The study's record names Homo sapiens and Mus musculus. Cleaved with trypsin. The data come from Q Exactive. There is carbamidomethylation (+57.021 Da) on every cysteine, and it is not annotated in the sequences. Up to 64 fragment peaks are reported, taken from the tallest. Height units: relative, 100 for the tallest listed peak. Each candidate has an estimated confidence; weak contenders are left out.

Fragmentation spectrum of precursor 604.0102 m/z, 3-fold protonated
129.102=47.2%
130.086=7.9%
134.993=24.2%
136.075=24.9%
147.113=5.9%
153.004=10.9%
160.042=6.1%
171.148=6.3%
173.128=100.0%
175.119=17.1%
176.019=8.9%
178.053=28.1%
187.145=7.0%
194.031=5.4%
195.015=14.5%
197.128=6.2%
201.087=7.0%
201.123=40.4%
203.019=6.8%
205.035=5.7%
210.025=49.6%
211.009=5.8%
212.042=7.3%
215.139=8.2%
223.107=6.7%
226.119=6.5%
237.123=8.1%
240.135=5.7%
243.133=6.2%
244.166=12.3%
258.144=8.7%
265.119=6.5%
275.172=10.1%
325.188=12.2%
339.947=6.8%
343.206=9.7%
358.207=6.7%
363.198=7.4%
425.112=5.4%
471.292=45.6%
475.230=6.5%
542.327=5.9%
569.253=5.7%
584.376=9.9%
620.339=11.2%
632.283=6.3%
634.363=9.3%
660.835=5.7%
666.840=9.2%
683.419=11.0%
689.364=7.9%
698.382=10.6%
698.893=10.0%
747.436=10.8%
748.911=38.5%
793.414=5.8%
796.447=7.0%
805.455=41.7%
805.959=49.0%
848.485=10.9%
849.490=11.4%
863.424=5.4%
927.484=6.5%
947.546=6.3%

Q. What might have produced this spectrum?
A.
* SLLTQLRAEDLNIAPR: 0.99

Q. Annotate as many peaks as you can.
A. a2 (173.128), y1 (175.119), b2 (201.123), y3 (343.206), y11^2+ (634.363), y6 (683.419), y12^2+ (698.382), y13^2+ (748.911), y14-H2O^2+ (796.447), y14^2+ (805.455), y14^2+ M+1 (805.959), y8 (927.484)

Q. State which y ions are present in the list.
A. y1, y3, y6, y8, y11, y12, y13 and y14.

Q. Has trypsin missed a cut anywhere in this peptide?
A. Count: 1. Location: after R7.

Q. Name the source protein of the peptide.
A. 2-aminoethanethiol dioxygenase (ADO, Q96SZ5, Homo sapiens), residues 56 to 71.